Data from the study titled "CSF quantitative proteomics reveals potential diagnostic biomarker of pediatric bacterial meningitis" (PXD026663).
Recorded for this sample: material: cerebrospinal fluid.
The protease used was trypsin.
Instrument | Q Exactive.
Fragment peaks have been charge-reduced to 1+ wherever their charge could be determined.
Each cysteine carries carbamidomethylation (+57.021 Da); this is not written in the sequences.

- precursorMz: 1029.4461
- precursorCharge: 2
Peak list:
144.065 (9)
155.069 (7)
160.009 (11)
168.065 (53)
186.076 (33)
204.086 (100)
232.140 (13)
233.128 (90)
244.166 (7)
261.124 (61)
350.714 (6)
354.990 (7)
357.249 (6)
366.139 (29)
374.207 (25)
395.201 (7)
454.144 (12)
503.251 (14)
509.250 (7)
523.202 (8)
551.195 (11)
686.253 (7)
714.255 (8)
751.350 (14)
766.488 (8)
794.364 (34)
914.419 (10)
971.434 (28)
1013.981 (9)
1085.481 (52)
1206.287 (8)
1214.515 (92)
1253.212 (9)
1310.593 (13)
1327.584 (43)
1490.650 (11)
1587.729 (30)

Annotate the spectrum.
232.140  y_2
374.207  int PYL
395.201  y_3
503.251  int PYLE
509.250  y_4
751.350  y_6
794.364  y_13(2+)
914.419  y_7
971.434  y_8
1085.481  y_9
1214.515  y_10
1310.593  y_11-NH3
1327.584  y_11
1490.650  y_12
1587.729  y_13

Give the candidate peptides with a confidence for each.
CYFPYLENGYNQNYGR
Reliability: confident, 99%

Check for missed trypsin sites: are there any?
Missed cleavages: none.

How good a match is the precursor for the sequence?
Computed m/z 1029.4442, giving +1.9 ppm error.